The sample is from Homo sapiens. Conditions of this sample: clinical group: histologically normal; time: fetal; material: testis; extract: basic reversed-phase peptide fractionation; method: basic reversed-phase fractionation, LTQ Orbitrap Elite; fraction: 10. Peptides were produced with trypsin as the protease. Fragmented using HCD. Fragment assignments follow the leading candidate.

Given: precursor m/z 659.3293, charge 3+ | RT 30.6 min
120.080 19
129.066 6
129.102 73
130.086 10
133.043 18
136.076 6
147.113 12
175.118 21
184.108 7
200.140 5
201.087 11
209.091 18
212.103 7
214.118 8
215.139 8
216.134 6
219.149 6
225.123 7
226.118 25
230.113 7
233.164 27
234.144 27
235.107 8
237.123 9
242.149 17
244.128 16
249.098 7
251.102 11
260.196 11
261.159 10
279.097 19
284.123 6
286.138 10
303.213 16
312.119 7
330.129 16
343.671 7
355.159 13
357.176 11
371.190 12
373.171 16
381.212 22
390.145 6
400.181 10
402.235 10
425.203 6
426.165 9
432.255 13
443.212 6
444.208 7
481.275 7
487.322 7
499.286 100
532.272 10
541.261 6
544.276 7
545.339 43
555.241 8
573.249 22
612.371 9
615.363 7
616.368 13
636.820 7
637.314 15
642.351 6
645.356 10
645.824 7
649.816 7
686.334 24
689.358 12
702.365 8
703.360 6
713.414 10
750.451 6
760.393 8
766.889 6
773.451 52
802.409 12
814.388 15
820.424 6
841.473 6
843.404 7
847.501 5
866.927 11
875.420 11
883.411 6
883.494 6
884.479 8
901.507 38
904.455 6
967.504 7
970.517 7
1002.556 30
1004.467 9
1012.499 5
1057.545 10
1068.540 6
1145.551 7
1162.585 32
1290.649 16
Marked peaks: y1 147.113, y2 303.213, y3 432.255, y4 545.339, y6 773.451, y7 901.507, y8 1002.556, y9 1162.585, y10 1290.649, y10++ 645.824, y11++ 702.365, y12++ 766.889, y13++ 802.409, y14++ 866.927, b2 244.128, b3 373.171, b4 444.208, b5 573.249, b6 686.334, b6++ 343.671, b7 814.388, y1-H2O 129.102, y1-NH3 130.086, y5-H2O 642.351, y7-H2O 883.494, y7-NH3 884.479, y9-NH3 1145.551, y10-H2O++ 636.820, y10-NH3++ 637.314, b2-H2O 226.118, b3-H2O 355.159, b5-H2O 555.241, a2 216.134, int. EAE-H2O 312.119, int. EAE 330.129, int. QLD 357.176, int. ELQ 371.190, int. QC[+57.0215]T 390.145, int. EAEL 443.212, imm C(cam) 133.043
Putative peptide: DKEAELQC[+57.0215]TQLDLERK, near certain
Modified residues: carbamidomethylation on C8; Molecular formula: C81H138N24O31S; Precursor error: -1.0 ppm; Taxon: Homo sapiens; Precursor neutral mass: 1974.966 Da; Order taken from the database: D1-K2, L11-D12